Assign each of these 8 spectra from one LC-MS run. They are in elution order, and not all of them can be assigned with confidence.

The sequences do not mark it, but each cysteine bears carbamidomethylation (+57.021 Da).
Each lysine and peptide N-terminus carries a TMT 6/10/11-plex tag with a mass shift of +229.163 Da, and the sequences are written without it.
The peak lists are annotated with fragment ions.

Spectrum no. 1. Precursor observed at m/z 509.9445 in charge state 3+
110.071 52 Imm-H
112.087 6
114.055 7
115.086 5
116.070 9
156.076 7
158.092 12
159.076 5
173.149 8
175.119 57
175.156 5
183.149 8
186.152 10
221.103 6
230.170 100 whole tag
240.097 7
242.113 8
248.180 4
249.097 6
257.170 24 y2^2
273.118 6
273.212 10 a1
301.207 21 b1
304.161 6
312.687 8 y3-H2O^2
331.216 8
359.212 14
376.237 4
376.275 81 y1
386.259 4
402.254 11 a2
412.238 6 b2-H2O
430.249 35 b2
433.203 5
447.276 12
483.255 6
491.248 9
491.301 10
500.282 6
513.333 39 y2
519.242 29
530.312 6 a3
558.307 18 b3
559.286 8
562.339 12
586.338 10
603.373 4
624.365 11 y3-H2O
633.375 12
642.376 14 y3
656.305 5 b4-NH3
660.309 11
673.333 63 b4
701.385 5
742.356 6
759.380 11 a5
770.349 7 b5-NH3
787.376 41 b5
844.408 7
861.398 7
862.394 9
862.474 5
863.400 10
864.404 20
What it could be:
1. AQ(+0.98)QN(+0.98)NVEHK | 90%
Modifications: deamidation on Q2 and deamidation on N4
Bond coverage: 8 of 8
Protein: Small ribosomal subunit protein eS7 (RPS7, P62081)

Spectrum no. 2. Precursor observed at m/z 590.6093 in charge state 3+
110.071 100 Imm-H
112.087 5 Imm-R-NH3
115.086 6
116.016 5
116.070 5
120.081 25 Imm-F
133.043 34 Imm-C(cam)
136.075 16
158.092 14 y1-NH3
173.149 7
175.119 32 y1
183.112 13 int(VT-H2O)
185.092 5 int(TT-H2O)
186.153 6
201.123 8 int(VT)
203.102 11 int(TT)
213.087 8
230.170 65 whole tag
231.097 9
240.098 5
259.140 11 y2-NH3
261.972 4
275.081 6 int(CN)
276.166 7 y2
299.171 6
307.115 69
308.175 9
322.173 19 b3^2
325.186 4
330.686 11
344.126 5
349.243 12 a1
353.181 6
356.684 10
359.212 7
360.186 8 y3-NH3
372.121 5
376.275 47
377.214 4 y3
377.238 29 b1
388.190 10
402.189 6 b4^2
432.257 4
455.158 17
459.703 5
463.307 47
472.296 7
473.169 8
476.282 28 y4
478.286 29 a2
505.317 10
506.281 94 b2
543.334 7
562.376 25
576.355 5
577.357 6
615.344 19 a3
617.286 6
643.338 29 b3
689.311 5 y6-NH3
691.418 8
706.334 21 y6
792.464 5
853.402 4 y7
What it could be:
1. FEHCNFN(+0.98)DVTTR | 90%
Modifications: deamidation on N7
Bond coverage: 10 of 11
Protein: CD59 glycoprotein (CD59, P13987)

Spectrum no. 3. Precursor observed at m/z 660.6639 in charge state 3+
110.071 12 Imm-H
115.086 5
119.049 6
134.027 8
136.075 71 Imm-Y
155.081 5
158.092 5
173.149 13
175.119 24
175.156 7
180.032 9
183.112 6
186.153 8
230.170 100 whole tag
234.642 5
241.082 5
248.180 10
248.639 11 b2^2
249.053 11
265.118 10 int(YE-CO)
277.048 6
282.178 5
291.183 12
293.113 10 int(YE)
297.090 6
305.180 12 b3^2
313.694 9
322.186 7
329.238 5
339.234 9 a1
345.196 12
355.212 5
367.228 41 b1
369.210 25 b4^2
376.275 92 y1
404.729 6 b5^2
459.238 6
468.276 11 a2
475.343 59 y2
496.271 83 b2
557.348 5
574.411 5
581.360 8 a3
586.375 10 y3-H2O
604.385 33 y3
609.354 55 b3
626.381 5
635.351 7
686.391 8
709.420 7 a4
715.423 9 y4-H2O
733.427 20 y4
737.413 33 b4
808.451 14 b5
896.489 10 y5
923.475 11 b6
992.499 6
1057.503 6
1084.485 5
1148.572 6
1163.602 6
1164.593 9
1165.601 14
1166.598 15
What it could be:
1. HELQAN(+0.98)CYEEVK selected as M+1 | 70%
2. something else | 30%

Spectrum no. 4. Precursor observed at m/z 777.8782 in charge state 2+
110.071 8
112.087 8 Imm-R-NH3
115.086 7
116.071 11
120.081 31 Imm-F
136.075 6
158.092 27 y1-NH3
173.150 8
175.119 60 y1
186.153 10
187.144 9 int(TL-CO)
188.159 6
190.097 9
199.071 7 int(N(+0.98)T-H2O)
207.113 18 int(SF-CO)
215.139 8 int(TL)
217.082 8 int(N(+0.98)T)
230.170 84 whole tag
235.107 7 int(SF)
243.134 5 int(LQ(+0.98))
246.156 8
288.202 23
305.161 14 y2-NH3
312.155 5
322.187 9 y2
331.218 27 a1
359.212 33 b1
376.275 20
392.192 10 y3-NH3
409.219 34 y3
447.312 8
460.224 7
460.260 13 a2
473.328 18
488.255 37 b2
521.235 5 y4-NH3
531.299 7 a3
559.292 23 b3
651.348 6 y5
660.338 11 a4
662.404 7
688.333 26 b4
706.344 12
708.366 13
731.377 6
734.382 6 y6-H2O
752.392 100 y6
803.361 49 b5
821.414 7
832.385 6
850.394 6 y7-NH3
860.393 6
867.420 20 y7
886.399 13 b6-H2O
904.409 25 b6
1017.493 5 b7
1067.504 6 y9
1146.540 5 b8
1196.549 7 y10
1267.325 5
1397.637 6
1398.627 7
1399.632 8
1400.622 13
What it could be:
1. EEAEN(+0.98)TLQ(+0.98)SFR | 99%
Modifications: deamidation on N5 and deamidation on Q8
Bond coverage: 10 of 10
Protein: Vimentin (VIM, P08670)

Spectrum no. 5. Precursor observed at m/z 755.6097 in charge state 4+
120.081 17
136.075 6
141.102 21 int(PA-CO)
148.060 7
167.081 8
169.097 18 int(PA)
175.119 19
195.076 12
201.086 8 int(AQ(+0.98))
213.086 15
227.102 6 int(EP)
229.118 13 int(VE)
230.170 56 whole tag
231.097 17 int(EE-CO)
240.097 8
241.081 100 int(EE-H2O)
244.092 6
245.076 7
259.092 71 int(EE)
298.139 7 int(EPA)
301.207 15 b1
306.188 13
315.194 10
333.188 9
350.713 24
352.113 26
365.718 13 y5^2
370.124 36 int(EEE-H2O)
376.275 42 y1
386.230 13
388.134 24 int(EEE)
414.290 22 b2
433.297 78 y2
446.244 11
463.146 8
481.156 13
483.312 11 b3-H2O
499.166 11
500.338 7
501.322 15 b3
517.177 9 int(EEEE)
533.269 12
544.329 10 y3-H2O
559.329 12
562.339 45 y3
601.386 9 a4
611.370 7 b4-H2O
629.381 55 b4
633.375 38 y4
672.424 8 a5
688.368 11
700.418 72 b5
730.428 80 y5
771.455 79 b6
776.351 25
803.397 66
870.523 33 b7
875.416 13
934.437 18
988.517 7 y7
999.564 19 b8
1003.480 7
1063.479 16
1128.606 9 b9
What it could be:
1. ALSQAAVEEEEEEEEEEEPAQ(+0.98)GK | 99%
Modifications: deamidation on Q21
Bond coverage: 15 of 22
Protein: RRP12-like protein (RRP12, Q5JTH9)

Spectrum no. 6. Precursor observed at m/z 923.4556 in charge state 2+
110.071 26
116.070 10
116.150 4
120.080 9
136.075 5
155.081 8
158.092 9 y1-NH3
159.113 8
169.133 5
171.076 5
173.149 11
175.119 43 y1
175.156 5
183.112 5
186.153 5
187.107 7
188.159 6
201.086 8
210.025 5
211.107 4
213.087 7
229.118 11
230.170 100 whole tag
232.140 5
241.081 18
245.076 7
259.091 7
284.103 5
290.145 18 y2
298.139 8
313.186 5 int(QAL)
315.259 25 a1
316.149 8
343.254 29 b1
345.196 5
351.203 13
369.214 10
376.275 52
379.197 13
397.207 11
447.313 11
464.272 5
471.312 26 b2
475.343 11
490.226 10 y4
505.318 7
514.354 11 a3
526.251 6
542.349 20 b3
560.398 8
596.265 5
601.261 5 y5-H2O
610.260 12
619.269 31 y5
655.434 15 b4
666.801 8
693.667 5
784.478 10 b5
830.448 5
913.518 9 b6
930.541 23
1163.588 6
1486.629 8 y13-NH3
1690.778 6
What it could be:
1. IQALQ(+0.98)Q(+0.98)QADEAEDR | 95%
Modifications: deamidation on Q5 and deamidation on Q6
Bond coverage: 10 of 13
Protein: Tropomyosin alpha-4 chain (TPM4, P67936)

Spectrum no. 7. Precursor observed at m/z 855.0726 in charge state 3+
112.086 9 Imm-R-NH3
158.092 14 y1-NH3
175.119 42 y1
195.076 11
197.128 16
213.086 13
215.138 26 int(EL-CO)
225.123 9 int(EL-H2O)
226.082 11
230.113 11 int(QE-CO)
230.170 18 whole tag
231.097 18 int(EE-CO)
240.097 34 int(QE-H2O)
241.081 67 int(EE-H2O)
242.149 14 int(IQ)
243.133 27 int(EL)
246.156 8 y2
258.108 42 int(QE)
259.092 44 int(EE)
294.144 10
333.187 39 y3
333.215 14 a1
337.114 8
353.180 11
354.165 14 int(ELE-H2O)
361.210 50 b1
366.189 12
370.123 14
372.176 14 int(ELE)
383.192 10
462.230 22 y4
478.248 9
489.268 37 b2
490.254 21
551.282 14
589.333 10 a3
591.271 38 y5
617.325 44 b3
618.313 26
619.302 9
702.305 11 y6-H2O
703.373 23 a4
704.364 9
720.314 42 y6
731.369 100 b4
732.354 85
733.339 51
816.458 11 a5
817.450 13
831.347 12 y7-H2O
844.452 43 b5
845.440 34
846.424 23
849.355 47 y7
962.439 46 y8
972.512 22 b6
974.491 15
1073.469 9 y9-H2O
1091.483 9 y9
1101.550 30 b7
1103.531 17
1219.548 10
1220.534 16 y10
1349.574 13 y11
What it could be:
1. MQQNIQELEEQ(+0.98)LEEEESAR | 99%
Modifications: deamidation on Q11
Bond coverage: 18 of 18
Protein: Myosin-9 (MYH9, P35579)

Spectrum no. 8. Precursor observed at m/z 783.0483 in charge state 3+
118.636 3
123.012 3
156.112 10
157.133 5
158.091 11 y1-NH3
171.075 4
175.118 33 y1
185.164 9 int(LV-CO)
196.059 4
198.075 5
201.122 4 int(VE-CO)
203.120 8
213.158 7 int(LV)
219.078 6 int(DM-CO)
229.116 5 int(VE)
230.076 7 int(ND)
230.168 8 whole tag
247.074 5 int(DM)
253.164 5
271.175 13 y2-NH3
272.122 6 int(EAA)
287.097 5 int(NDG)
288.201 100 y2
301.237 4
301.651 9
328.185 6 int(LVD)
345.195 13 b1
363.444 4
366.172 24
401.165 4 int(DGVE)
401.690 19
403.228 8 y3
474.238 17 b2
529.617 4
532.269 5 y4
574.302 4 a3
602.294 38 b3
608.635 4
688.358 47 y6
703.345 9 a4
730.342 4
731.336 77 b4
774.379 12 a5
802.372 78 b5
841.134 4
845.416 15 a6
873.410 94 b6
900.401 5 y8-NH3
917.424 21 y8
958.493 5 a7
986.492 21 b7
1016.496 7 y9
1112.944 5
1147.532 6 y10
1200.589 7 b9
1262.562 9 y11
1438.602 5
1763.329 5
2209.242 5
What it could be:
1. DQ(+0.98)QEAALVDMVNDGVEDLR | 98%
Modifications: deamidation on Q2
Bond coverage: 16 of 18
Protein: Glutathione S-transferase P (GSTP1, P09211)

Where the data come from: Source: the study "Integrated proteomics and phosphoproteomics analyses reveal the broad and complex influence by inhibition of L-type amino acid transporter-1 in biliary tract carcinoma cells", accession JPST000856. Organism: Homo sapiens. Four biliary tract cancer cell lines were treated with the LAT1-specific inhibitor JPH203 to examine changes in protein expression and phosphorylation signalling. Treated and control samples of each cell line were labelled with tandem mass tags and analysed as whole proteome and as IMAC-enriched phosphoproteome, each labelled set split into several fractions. Experimental condition: strain: HuCCT1; material: biliary tract cancer cells; extract: whole proteome. Enzyme used for proteolysis: trypsin. The measurements were made on Q Exactive.